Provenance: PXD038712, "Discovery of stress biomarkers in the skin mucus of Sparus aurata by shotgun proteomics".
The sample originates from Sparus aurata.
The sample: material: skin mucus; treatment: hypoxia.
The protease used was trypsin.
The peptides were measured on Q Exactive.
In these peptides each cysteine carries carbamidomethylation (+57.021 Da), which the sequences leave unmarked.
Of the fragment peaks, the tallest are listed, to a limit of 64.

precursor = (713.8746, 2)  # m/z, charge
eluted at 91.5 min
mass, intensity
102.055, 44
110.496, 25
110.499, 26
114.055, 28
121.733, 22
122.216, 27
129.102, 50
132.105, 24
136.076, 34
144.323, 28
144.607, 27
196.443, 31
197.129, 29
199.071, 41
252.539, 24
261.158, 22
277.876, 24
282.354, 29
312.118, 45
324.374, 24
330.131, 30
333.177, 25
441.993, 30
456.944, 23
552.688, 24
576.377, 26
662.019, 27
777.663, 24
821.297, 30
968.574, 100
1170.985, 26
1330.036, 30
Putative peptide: [Acetyl]-AESEPVLVQVGEK
Confidence: 0.90
Other contenders: none close
PTMs: acetylation on the N-terminus | Chemical formula: C62H103N15O23 | Share of listed intensity explained: 32% | Bond coverage: 4 of 12 | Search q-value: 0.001 | Taxon: Sparus aurata
Fragment assignments: 333.177: y3, 968.574: y9, 114.055: b1, 330.131: b3, 129.102: y1-H2O, 312.118: b3-H2O, 102.055: immonium E